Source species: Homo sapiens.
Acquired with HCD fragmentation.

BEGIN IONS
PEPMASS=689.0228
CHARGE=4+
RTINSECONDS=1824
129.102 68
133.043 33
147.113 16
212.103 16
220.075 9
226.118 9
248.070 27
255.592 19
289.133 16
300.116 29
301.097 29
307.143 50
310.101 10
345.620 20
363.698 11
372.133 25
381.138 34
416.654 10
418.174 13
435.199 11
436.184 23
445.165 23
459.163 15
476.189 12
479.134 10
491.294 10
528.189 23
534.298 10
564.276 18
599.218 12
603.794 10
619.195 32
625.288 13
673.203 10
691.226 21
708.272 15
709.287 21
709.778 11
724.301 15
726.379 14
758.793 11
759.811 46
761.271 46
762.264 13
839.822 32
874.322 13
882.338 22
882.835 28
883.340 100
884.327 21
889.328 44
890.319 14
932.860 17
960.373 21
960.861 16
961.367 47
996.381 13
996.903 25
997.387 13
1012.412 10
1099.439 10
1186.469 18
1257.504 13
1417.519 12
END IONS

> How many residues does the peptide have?
Residue count: 24.

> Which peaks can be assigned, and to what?
y(1) +K 147.113; y(2) +C(cam) 307.143; y(3) +E 436.184; y(4) +K 564.276; y(5) +C(cam) 724.301; y(11)²⁺ 709.287; y(12)²⁺ +T 759.811; y(13)²⁺ +C(cam) 839.822; y(14)²⁺ +S 883.340; y(17)²⁺ +AGV 996.903; b(2) +PN 212.103; b(3) +C(cam) 372.133; b(4) +S 459.163; b(5) +C(cam) 619.195; b(7) +AA 761.271; b(9) +AG 889.328; y(1)-H2O 129.102; y(2)-H2O 289.133; y(3)-H2O 418.174; b(6)-NH3 673.203; internal-C(cam)S-CO 220.075; internal-C(cam)S 248.070; internal-C(cam)SC(cam)A 479.134; Imm-C(cam) 133.043

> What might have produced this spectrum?
PNC(cam)SC(cam)AAAGVSC(cam)TC(cam)ASSC(cam)KC(cam)KEC(cam)K [secure, 99%]

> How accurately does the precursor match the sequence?
Against the calculated m/z of 689.0229, the error is -0.1 ppm.

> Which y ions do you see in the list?
y1, y2, y3, y4, y5, y11, y12, y13, y14 and y17.

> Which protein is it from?
Metallothionein-1G (MT1G, P13640), residues 3 to 26.